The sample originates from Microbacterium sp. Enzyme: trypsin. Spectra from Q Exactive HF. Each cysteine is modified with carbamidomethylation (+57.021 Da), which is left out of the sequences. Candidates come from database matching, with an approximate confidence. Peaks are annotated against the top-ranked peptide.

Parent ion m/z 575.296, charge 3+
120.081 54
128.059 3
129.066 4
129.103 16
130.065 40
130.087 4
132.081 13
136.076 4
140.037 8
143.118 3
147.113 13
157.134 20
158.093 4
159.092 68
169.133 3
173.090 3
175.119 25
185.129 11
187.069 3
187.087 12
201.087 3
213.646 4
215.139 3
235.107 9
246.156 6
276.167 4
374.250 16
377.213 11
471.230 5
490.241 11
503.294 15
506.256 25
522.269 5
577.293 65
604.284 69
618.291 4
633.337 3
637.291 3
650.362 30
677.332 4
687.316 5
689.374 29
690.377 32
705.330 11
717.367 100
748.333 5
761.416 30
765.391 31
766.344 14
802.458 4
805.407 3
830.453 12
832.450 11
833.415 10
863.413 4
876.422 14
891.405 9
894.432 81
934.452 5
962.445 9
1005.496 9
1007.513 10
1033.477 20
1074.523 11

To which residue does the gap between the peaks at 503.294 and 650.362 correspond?
Here the gap is 147.068, a match for phenylalanine (F) with its residue mass of 147.068.

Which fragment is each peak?
147.11 (y1); 374.25 (y3); 503.29 (y4); 650.36 (y5); 765.39 (y6); 894.43 (y7); 1007.51 (y8); 490.24 (b4); 604.28 (b5); 717.37 (b6); 830.45 (b7); 1074.52 (b9); 129.10 (y1-H2O); 130.09 (y1-NH3); 633.34 (y5-NH3); 876.42 (y7-H2O); 689.37 (a6); 802.46 (a7); 173.09 (internal EA-CO); 187.07 (internal AD); 201.09 (internal EA); 120.08 (immonium F)

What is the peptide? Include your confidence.
FRADNLIEDFEARK (99%)
Probable second peptide in the scan: ARNEFSWAAIAETTR, charge 3, m/z 574.96; its peaks: 175.12 (y1); 276.17 (y2); 377.21 (y3); 471.23 (b4); 506.26 (y4); 577.29 (y5); 690.38 (y6); 705.33 (b6); 761.42 (y7); 832.45 (y8); 962.45 (b8)